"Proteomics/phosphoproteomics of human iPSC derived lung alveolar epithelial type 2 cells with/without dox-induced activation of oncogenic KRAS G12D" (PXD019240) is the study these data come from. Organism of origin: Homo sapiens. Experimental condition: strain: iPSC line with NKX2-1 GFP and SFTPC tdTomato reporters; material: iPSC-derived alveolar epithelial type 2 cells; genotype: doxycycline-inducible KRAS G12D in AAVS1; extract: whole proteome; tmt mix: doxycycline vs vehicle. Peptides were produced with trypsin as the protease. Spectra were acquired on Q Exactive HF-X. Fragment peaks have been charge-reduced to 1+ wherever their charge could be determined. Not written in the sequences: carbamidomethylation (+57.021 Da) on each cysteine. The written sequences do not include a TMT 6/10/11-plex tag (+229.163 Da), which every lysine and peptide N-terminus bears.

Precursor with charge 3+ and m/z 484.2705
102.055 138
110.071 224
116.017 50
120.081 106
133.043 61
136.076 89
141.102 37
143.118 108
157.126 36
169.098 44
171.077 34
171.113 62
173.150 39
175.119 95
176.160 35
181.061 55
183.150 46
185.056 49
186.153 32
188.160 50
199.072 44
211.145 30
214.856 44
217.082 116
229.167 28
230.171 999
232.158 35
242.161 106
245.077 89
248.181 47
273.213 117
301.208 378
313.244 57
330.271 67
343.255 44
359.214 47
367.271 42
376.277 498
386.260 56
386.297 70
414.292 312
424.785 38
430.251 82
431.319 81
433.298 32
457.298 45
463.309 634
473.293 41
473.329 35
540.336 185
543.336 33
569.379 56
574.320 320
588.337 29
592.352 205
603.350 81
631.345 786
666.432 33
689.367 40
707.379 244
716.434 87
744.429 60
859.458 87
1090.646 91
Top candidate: ALCGLDESK
Certainty: 99%
Elemental formula: C56[13C]8H109N13[15N]2O20S
Theoretical neutral mass: 1449.7903 Da
Precursor mass error: -0.4 ppm
Explained intensity: 70%
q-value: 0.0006
Protein match: Lon protease homolog, mitochondrial (LONP1, P36776)
Protein's organism: Homo sapiens
Precursor neutral mass: 1449.790 Da
Fragment assignments:
mz,ion
376.28,y1
463.31,y2
232.16,y2²⁺
592.35,y3
707.38,y4
301.21,b1
414.29,b2
574.32,b3
631.35,b4
744.43,b5
859.46,b6
689.37,y4-H2O
273.21,a1
386.30,a2
603.35,a4
716.43,a5
143.12,internal-GL-CO
171.11,internal-GL
199.07,internal-ES-H2O
217.08,internal-ES
245.08,internal-DE
102.06,E immonium
133.04,C(cam) immonium
230.17,tag ion